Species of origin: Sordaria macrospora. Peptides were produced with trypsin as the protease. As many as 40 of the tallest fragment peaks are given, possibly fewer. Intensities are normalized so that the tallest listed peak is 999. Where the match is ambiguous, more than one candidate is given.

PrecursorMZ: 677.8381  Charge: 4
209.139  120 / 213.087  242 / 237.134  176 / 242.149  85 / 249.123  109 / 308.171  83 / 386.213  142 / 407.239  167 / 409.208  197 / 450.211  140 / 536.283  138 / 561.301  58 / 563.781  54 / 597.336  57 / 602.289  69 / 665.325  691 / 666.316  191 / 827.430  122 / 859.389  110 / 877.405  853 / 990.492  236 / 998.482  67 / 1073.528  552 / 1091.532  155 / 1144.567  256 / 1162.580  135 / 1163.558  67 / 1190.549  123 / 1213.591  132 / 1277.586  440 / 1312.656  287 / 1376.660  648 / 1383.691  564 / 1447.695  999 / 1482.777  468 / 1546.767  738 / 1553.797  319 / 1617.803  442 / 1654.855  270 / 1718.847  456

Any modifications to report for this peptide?
Yes (oxidation on M23).

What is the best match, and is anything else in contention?
1. HVAVEEPDITAVAVSPGRVDTDM(+15.99)QR [near certain, 99%]

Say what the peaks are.
y3 450.211, y10 1190.549, y11 1277.586, y12 1376.660, y13 1447.695, y14 1546.767, y15 1617.803, y16 1718.847, b2 237.134, b3 308.171, b4 407.239, b5 536.283, b6 665.325, b8 877.405, b9 990.492, b10 1091.532, b11 1162.580, y3-64 386.213, y5-64 602.289, y11-64 1213.591, y12-64 1312.656, y13-64 1383.691, y15-64 1553.797, b8-18 859.389, b10-18 1073.528, b11-18 1144.567, b17-18 1654.855, a2 209.139, internal PD 213.087, internal AVA 242.149

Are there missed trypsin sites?
No cut occurred after R18, so the count is 1.